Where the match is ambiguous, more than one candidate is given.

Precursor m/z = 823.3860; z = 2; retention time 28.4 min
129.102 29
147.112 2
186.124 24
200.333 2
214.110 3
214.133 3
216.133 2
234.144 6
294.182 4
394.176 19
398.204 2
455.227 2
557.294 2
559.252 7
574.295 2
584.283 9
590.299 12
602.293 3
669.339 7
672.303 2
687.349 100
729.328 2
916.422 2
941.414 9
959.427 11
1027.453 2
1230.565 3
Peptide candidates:
  ETGKWQNDPPVC[Carbamidomethyl]SK (almost certain)
Formula: C70H108N20O24S | Calculated monoisotopic mass: 1644.7566 Da | Backbone bonds with an ion: 8 of 13 | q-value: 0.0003 | Neutral mass: 1644.757 Da | Order not shown by the fragments: E1-K4, N7-D8, P10-V11
Ion assignments:
ion	m/z
y1-H2O	129.102
y1	147.112
int. GK	186.124
y2-H2O	216.133
y2	234.144
int. PPV	294.182
y3	394.176
b4-H2O	398.204
a5	574.295
b5-H2O	584.283
y5	590.299
b5	602.293
y6-H2O	669.339
y6	687.349
y8	916.422
b8-H2O	941.414
b8	959.427
y9-NH3	1027.453
y10	1230.565

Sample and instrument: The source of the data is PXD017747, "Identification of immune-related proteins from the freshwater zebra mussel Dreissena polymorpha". The sample was sourced from Dreissena polymorpha. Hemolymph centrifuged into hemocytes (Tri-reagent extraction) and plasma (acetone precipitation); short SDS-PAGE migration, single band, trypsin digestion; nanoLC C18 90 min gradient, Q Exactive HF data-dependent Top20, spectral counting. Cleaved with trypsin. The instrument in this experiment was Q Exactive HF.